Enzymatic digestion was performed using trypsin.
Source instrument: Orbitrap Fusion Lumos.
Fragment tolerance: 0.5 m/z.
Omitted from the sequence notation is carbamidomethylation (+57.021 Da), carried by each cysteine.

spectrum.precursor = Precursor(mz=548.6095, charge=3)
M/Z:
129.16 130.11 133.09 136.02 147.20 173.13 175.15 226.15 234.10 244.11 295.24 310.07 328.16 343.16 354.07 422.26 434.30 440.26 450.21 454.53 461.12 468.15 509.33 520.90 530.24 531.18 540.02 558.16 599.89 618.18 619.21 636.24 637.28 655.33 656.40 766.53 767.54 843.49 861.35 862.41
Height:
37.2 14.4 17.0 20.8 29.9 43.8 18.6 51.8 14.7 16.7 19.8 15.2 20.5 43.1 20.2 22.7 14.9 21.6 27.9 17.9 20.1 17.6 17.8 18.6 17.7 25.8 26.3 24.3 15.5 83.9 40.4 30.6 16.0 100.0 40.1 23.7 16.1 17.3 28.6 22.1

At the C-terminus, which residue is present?
Lysine (K)

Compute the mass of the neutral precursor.
Result 1642.807 Da; calc: (m/z − 1.00728) × 3.

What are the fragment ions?
147.20  y1+
343.16  y3+
558.16  y5+
655.33  y6+
328.16  y6++
244.11  b2+
468.15  b4+
636.24  b6+
861.35  b8+
129.16  y1-H2O+
450.21  b4-H2O+
618.18  b6-H2O+
422.26  b8-H2O++
619.21  b6-H2O+ M+1
656.40  y6+ M+1

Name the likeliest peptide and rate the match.
ENSHPAPQQPSQPVK (99%)

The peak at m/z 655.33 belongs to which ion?
m/z 655.33: y6+, the last 6 residues (PSQPVK), charge 1+.

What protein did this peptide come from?
Treslin (TICRR, Q7Z2Z1), residues 889 to 903.